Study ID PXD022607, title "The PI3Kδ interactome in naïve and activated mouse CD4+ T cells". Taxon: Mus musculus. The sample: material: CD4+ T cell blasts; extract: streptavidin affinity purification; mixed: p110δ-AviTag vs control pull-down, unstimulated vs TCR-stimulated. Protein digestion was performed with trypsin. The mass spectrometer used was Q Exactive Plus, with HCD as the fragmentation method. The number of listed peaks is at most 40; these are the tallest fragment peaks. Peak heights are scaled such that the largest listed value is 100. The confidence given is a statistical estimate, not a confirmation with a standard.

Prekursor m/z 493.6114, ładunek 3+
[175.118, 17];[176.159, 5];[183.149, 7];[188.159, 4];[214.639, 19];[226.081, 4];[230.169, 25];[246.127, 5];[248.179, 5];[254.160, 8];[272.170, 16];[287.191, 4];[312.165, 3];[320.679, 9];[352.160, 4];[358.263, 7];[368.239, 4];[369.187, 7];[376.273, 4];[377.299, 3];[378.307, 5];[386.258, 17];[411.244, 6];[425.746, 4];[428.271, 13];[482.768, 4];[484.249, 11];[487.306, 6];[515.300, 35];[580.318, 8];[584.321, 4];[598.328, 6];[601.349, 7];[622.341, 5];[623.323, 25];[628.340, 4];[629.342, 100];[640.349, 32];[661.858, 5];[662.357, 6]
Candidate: (+229.16)-GVENPLPDRPR (0.99)
Chemical formula: C61[13C]4H108N19[15N]O19
Theoretical neutral mass: 1477.8204 Da
Precursor mass error: -5.4 ppm
Backbone bonds with an ion: 8 of 10
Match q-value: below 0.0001
Protein match: Serine/threonine-protein kinase PLK1 (Plk1, Q07832)
Protein positions: 346-356
What each peak is: b(4) at 629.342 | b(3) at 515.300 | y(5) at 640.349 | y(5)-NH3 at 623.323 | tag ion at 230.169 | y(3)^2 at 214.639 | b(2) at 386.258 | y(1) at 175.118 | y(2) at 272.170 | y(3) at 428.271 | y(5)^2 at 320.679 | y(2)-H2O at 254.160 | a(4) at 601.349 | a(2) at 358.263 | internal-PDR at 369.187 | a(3) at 487.306 | y(3)-NH3 at 411.244 | y(5)-H2O at 622.341 | b(1) at 287.191 | y(8)^2 at 482.768 | y(7)^2 at 425.746 | y(5)-NH3^2 at 312.165